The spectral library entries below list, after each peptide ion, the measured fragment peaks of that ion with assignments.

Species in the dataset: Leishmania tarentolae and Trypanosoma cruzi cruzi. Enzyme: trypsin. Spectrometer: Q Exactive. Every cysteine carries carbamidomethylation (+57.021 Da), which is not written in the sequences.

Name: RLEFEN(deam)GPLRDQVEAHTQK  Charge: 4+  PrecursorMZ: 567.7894
Mz=178.053 | i=133
Mz=179.038 | i=119
Mz=210.025 | i=999
Mz=236.964 | i=99
Mz=249.987 | i=176
Mz=376.218 | i=157 | ann=y3
Mz=389.886 | i=120
Mz=390.887 | i=177
Mz=399.234 | i=544 | ann=b3
Mz=513.276 | i=105 | ann=y4
Mz=518.308 | i=111 | ann=a4
Mz=546.300 | i=579 | ann=b4
Mz=584.312 | i=183 | ann=y5
Mz=675.348 | i=197 | ann=b5
Mz=711.382 | i=137 | ann=y12(2+)
Mz=713.359 | i=115 | ann=y6
Mz=719.862 | i=123 | ann=b12-H2O(2+)
Mz=728.863 | i=287 | ann=b12(2+)
Mz=739.892 | i=169 | ann=y13(2+)
Mz=790.368 | i=325 | ann=b6
Mz=797.404 | i=146 | ann=y14(2+)
Mz=847.388 | i=108 | ann=b7
Mz=878.432 | i=163 | ann=b15(2+)
Mz=895.464 | i=116
Mz=2208.872 | i=124
Confidence: 99%